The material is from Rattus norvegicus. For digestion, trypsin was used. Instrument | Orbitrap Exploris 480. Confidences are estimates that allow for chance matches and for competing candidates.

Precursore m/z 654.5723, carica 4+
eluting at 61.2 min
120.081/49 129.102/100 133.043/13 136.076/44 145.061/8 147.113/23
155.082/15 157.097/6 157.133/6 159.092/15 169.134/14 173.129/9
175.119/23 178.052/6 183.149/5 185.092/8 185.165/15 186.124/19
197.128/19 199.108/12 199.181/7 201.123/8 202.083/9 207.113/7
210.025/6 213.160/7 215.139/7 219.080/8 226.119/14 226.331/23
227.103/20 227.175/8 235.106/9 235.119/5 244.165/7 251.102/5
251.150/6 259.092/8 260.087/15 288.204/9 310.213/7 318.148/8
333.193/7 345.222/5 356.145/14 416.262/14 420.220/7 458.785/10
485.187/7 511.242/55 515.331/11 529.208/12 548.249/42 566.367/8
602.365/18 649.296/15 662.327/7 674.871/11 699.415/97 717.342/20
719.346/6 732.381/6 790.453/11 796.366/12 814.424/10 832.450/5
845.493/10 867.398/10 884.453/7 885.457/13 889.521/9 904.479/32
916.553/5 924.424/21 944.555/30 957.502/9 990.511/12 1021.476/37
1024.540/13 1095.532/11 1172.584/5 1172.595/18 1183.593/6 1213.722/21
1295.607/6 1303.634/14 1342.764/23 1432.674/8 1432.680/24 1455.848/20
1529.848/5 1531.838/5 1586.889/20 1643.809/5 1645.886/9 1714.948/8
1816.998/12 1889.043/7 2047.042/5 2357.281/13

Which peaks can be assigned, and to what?
Imm-W 159.092, y1+ 175.119, b2+ 235.119, int(IVP) 310.213, y3+ 345.222, int(EPE) 356.145, y4+ 416.262, int(EPEE) 485.187, y5+ 515.331, int(PGGGME) 529.208, y6+ 602.365, y7+ 699.415, b7+ 904.479, y9+ 957.502, b11+ 1172.595, y11+ 1183.593, y12-NH3+ 1295.607, b12+ 1303.634, b13+ 1432.680

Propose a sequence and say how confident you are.
1. HPDRWIVPGGGMEPEEEPSVAAVR | 99%

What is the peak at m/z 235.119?
The ion observed at m/z 235.119 is b2+. It represents the first 2 residues (HP), charge 1+.

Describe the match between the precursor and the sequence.
Error +0.1 ppm vs. calculated m/z 654.5722.

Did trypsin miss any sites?
1 skipped, after R4.